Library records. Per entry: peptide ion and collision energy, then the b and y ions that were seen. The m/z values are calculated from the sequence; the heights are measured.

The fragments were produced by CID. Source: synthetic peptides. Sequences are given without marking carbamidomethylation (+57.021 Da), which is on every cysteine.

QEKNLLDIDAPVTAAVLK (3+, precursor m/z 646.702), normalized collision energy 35
251.17, 1 y5(2+); 258.11, 2 b2; 260.20, 2 y2; 307.17, 1 b5(2+); 351.23, 1 y7(2+)
359.27, 3 y3; 363.71, 4 b6(2+); 386.20, 1 b3; 399.76, 59 y8(2+); 421.22, 9 b7(2+)
430.30, 4 y4; 435.28, 12 y9(2+); 477.77, 16 b8(2+); 492.79, 1 y10(2+); 500.25, 2 b4
501.34, 7 y5; 535.28, 26 b9(2+); 549.33, 7 y11(2+); 570.80, 71 b10(2+); 602.39, 14 y6
606.85, 4 y12(2+); 613.33, 4 b5; 619.32, 5 b11(2+); 663.39, 1 y13(2+); 701.46, 9 y7
719.38, 6 b13(2+); 726.41, 7 b6; 754.90, 4 b14(2+); 790.42, 4 b15(2+); 798.51, 100 y8
839.95, 7 b16(2+); 841.44, 11 b7; 869.55, 21 y9; 896.50, 5 b17(2+); 954.53, 3 b8
984.57, 29 y10; 1069.55, 4 b9; 1097.66, 4 y11; 1140.59, 11 b10; 1212.68, 4 y12
1325.77, 1 y13

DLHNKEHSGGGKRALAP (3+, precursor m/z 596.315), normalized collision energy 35
183.59, 1 b3(2+); 187.11, 1 y2; 229.12, 1 b2; 264.17, 1 y5(2+); 300.19, 1 y3
366.18, 12 b3; 369.18, 1 b6(2+); 385.24, 3 y8(2+); 437.71, 7 b7(2+); 457.26, 20 y10(2+)
480.22, 7 b4; 481.23, 10 b8(2+); 509.74, 12 b9(2+); 525.79, 26 y11(2+); 527.33, 3 y5
538.25, 20 b10(2+); 566.76, 9 b11(2+); 590.32, 72 y12(2+); 608.32, 2 b5; 630.81, 3 b12(2+)
654.36, 32 y13(2+); 708.86, 2 b13(2+); 711.38, 73 y14(2+); 712.45, 11 y7; 737.36, 7 b6
744.38, 3 b14(2+); 769.47, 7 y8; 779.91, 22 y15(2+); 800.92, 21 b15(2+); 826.49, 15 y9
836.44, 100 b16(2+); 836.46, 100 y16(2+); 874.42, 9 b7; 913.52, 9 y10; 961.45, 1 b8
1050.58, 1 y11; 1132.51, 1 b11; 1179.62, 1 y12; 1260.61, 1 b12

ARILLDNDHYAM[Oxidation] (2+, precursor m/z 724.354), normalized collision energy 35
228.15, 1 b2; 237.09, 3 y2; 341.23, 1 b3; 400.15, 7 y3; 441.16, 1 y7(2+)
454.31, 4 b4; 456.25, 1 b8(2+); 524.78, 46 b9(2+); 537.21, 8 y4; 554.24, 1 y9(2+)
567.40, 9 b5; 606.31, 51 b10(2+); 641.83, 100 b11(2+); 652.24, 3 y5; 682.42, 28 b6
766.28, 11 y6; 796.47, 4 b7; 881.31, 6 y7; 911.49, 23 b8; 994.39, 4 y8
1048.55, 24 b9; 1107.48, 1 y9; 1211.62, 10 b10; 1220.56, 2 y10; 1282.65, 2 b11

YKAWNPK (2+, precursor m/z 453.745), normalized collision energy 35
147.11, 1 y1; 244.17, 5 y2; 272.65, 1 y4(2+); 275.14, 6 b4(2+); 292.17, 21 b2
308.17, 1 y5(2+); 332.17, 1 b5(2+); 358.21, 3 y3; 363.20, 7 b3; 372.21, 16 y6(2+)
380.69, 1 b6(2+); 544.29, 16 y4; 549.28, 1 b4; 615.32, 100 y5; 663.32, 2 b5
743.42, 3 y6; 760.38, 1 b6

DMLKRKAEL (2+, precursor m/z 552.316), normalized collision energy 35
247.07, 9 b2; 261.14, 2 y2; 322.68, 1 b5(2+); 332.18, 1 y3; 360.16, 2 b3
372.74, 8 y6(2+); 386.73, 6 b6(2+); 422.25, 5 b7(2+); 429.28, 40 y7(2+); 460.28, 7 y4
486.77, 73 b8(2+); 488.25, 3 b4; 494.80, 100 y8(2+); 616.38, 14 y5; 644.35, 4 b5
744.47, 18 y6; 772.45, 8 b6; 843.49, 11 b7; 857.56, 9 y7; 972.53, 1 b8
988.60, 1 y8

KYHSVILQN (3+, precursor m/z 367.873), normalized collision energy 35
133.06, 26 y1; 215.12, 1 b3(2+); 258.63, 1 b4(2+); 261.12, 1 y2; 292.17, 1 b2
308.17, 1 b5(2+); 374.20, 1 y3; 421.25, 66 b7(2+); 485.28, 100 b8(2+); 516.26, 1 b4
586.36, 1 y5; 615.32, 1 b5; 673.39, 1 y6; 728.41, 1 b6; 841.49, 1 b7

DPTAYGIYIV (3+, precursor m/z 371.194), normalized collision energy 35
118.09, 83 y1; 213.09, 100 b2; 231.17, 23 y2; 385.17, 4 b4; 394.23, 2 y3
507.32, 19 y4; 548.24, 1 b5; 564.34, 1 y5; 605.26, 1 b6; 718.34, 1 b7
727.40, 1 y6; 881.40, 1 b8

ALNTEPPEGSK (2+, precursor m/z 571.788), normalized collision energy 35
185.13, 1 b2; 234.14, 1 y2; 291.17, 1 y3; 299.17, 3 b3; 307.66, 1 y6(2+)
372.18, 1 y7(2+); 400.22, 4 b4; 420.21, 1 y4; 479.73, 15 y9(2+); 517.26, 1 y5
529.26, 54 b5; 536.27, 1 y10(2+); 614.31, 100 y6; 626.31, 1 b6; 723.37, 1 b7
743.36, 9 y7; 844.40, 7 y8; 852.41, 1 b8; 909.43, 1 b9; 958.45, 8 y9
996.46, 1 b10

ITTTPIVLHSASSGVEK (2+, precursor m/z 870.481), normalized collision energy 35
276.16, 3 y2; 316.19, 1 b3; 375.22, 1 y3; 417.23, 3 b4; 432.25, 3 y4
451.22, 2 y9(2+); 507.76, 2 y10(2+); 514.29, 3 b5; 519.28, 7 y5; 532.31, 1 b10(2+)
557.30, 5 y11(2+); 606.31, 12 y6; 611.35, 1 b12(2+); 627.37, 4 b6; 654.86, 2 b13(2+)
662.37, 100 y13(2+); 677.35, 10 y7; 683.37, 4 b14(2+); 712.89, 17 y14(2+); 726.44, 7 b7
732.91, 9 b15(2+); 763.41, 54 y15(2+); 764.38, 48 y8; 797.43, 4 b16(2+); 813.94, 22 y16(2+)
839.52, 43 b8; 901.44, 61 y9; 976.58, 14 b9; 1014.52, 59 y10; 1063.61, 7 b10
1113.59, 31 y11; 1134.65, 6 b11; 1221.68, 7 b12; 1226.67, 7 y12; 1308.72, 2 b13
1323.73, 89 y13; 1365.74, 3 b14; 1424.77, 6 y14; 1464.81, 10 b15; 1525.82, 7 y15
1593.85, 6 b16; 1626.87, 1 y16

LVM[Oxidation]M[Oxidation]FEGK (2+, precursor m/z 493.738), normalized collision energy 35
147.11, 1 y1; 204.13, 12 y2; 213.16, 19 b2; 240.63, 1 y4(2+); 333.18, 4 y3
360.20, 6 b3; 387.66, 27 y6(2+); 437.20, 14 y7(2+); 480.25, 5 y4; 507.23, 2 b4
627.28, 16 y5; 654.30, 3 b5; 774.32, 100 y6; 783.34, 15 b6; 840.36, 2 b7
873.38, 5 y7

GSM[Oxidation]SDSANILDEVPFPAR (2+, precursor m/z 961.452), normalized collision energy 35
292.10, 1 b3; 343.21, 9 y3; 490.28, 3 y4; 494.16, 2 b5; 581.19, 1 b6
587.33, 100 y5; 652.22, 3 b7; 686.40, 22 y6; 766.27, 3 b8; 772.39, 1 y14(2+)
815.44, 10 y7; 879.35, 10 b9; 889.42, 1 y16(2+); 930.47, 22 y8; 932.94, 1 y17(2+)
992.44, 6 b10; 1043.55, 27 y9; 1107.46, 5 b11; 1156.64, 6 y10; 1236.50, 8 b12
1270.68, 12 y11; 1335.57, 46 b13; 1341.72, 2 y12; 1428.75, 5 y13; 1432.63, 2 b14
1543.78, 1 y14; 1579.69, 10 b15; 1630.81, 1 y15; 1747.78, 2 b17

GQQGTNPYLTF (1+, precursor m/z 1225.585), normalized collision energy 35
371.17, 1 b4; 380.22, 1 y3; 472.22, 1 b5; 543.28, 1 y4; 586.26, 8 b6
640.33, 47 y5; 683.31, 3 b7; 754.38, 9 y6; 846.37, 23 b8; 855.42, 2 y7
912.45, 6 y8; 959.46, 100 b9; 1040.50, 21 y9; 1060.51, 81 b10; 1168.56, 1 y10

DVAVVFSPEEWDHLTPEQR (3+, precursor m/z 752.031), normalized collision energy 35
215.10, 2 b2; 265.14, 1 y4(2+); 286.14, 27 b3; 303.18, 1 y2; 315.66, 1 y5(2+)
385.21, 39 b4; 484.28, 30 b5; 529.27, 3 y4; 591.29, 1 y9(2+); 630.32, 2 y5
631.34, 24 b6; 655.81, 1 y10(2+); 718.38, 13 b7; 720.33, 1 y11(2+); 743.40, 3 y6
812.89, 100 b14(2+); 815.43, 1 b8; 944.47, 1 b9; 976.46, 2 b17(2+); 995.49, 1 y8
1040.49, 1 b18(2+); 1070.03, 1 y18(2+); 1073.52, 1 b10; 1259.59, 1 b11; 1725.81, 1 b15

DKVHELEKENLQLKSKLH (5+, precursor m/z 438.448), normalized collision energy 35
133.09, 1 y3(3+); 135.08, 1 y2(2+); 156.08, 33 y1; 160.76, 2 b4(3+); 162.10, 1 y4(3+)
172.10, 1 b3(2+); 199.13, 5 y3(2+); 240.63, 20 b4(2+); 241.47, 5 b6(3+); 242.49, 15 y6(3+)
242.65, 15 y4(2+); 244.13, 5 b2; 269.16, 13 y2; 284.48, 4 b7(3+); 285.18, 2 y7(3+)
305.15, 15 b5(2+); 306.70, 5 y5(2+); 322.87, 5 y8(3+); 327.18, 4 b8(3+); 343.20, 5 b3
360.89, 5 y9(3+); 361.70, 11 b6(2+); 363.24, 13 y6(2+); 370.19, 12 b9(3+); 397.26, 11 y3
403.90, 10 y10(3+); 426.22, 31 b7(2+); 427.27, 36 y7(2+); 445.90, 5 b11(3+); 446.60, 17 y11(3+)
480.26, 39 b4; 483.81, 35 y8(2+); 484.29, 70 y4; 488.59, 16 b12(3+); 489.62, 26 y12(3+)
527.31, 81 y13(3+); 540.83, 15 y9(2+); 554.79, 4 b9(2+); 570.32, 100 y14(3+); 605.35, 21 y10(2+)
609.30, 6 b5; 612.38, 12 y5; 616.01, 14 y15(3+); 640.69, 12 b16(3+); 668.35, 8 b11(2+)
669.40, 11 y11(2+); 678.38, 1 b17(3+); 691.73, 2 y17(3+); 722.38, 9 b6; 725.47, 12 y6
732.38, 16 b12(2+); 733.92, 7 y12(2+); 788.92, 8 b13(2+); 790.46, 4 y13(2+); 851.43, 4 b7
853.53, 1 y7; 896.48, 1 b15(2+); 923.51, 1 y15(2+); 960.53, 1 b16(2+); 966.61, 1 y8
979.52, 1 b8; 1017.07, 1 b17(2+); 1080.65, 1 y9; 1108.56, 1 b9